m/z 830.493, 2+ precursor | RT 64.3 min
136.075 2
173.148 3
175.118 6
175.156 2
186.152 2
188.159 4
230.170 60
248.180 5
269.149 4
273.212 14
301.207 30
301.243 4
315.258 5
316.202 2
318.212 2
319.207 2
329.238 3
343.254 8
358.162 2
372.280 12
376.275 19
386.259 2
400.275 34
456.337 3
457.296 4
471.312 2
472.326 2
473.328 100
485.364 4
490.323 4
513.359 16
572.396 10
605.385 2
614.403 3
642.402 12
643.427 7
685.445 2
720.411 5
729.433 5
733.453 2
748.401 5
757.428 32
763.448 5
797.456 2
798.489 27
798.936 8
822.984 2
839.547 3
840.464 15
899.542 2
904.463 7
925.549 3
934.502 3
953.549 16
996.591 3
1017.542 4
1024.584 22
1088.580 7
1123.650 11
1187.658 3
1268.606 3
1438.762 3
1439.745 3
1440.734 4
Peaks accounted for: 376.275 -> y1, 473.328 -> y2, 572.396 -> y3, 643.427 -> y4, 301.207 -> b1, 400.275 -> b2, 513.359 -> b3, 642.402 -> b4, 757.428 -> b5, 904.463 -> b6, 1017.542 -> b7, 1088.580 -> b8, 1187.658 -> b9, 840.464 -> b6-CH4SO, 953.549 -> b7-CH4SO, 1024.584 -> b8-CH4SO, 1123.650 -> b9-CH4SO, 273.212 -> a1, 372.280 -> a2, 485.364 -> a3, 614.403 -> a4, 729.433 -> a5, 798.489 -> parent-CH4SO++, 358.162 -> internal IED, 230.170 -> whole tag
Assignment: (tmt)-AVIEDM(ox)LAVPK(tmt)
Certainty: confident
PTMs: a TMT 6/10/11-plex tag on the N-terminus, oxidation on M6 and a TMT 6/10/11-plex tag on K11
Formula: C69[13C]8H132N14[15N]2O21S
Theoretical neutral mass: 1658.9683 Da
Explained intensity: 78%
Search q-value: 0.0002
Protein's organism: Mus musculus
Precursor neutral mass: 1658.971 Da
Residues whose order the peaks leave open: none

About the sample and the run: Species in the dataset: Homo sapiens and Mus musculus. Conditions of this sample: method: TMT isobaric labelling, high pH reversed-phase fractionation, nanoLC-MS/MS DDA; fraction: fraction 3. Digested with trypsin. Fragmentation used: HCD.